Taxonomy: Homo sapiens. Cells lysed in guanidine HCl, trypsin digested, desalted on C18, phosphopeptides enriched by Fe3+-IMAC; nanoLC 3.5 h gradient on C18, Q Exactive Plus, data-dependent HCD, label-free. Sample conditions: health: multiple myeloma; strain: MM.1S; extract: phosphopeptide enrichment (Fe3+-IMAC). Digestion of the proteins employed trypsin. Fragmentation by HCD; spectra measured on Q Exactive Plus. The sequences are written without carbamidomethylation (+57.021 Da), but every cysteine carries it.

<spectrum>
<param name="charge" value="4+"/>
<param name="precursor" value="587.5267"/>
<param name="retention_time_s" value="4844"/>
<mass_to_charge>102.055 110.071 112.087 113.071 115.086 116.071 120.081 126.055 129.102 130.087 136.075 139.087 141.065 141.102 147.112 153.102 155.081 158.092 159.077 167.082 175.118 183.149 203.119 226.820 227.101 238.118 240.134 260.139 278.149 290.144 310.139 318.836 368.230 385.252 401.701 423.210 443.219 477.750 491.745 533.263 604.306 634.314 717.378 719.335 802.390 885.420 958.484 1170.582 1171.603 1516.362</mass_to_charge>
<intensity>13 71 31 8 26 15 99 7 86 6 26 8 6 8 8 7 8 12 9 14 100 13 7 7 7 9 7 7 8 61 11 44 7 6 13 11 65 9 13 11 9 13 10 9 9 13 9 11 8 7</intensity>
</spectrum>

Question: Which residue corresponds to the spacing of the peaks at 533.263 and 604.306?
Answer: A residue mass of 71.037, that of alanine (A), matches the observed gap of 71.043.

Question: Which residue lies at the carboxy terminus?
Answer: Arginine [R].

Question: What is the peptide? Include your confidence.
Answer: HERPAGPGT[Phospho]PPPDSGPLAKDDR - 0.99

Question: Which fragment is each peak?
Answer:
* 175.118 = y1
* 110.071 = immonium H
* 443.219 = b9-H3PO4 2+
* 290.144 = y2
* 112.087 = immonium R-NH3
* 102.055 = immonium E
* 885.420 = b9-H3PO4
* 634.314 = y12 2+
* 401.701 = b8 2+
* 491.745 = b10-H3PO4 2+
* 158.092 = y1-NH3
* 533.263 = y4
* 1170.582 = y11
* 310.139 = int PPD
* 423.210 = b3
* 717.378 = y6
* 604.306 = y5
* 958.484 = y9
* 802.390 = b8
* 155.081 = int GP

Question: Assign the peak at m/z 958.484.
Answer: The ion at m/z 958.484 is y9, corresponding to the last 9 residues (SGPLAKDDR), charge 1+.

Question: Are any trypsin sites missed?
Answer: 1; cleavage was missed after K19.

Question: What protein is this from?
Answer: eIF-2-alpha kinase GCN2 (EIF2AK4, Q9P2K8), residues 659 to 680.

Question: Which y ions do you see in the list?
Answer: y1, y2, y4, y5, y6, y9, y11 and y12.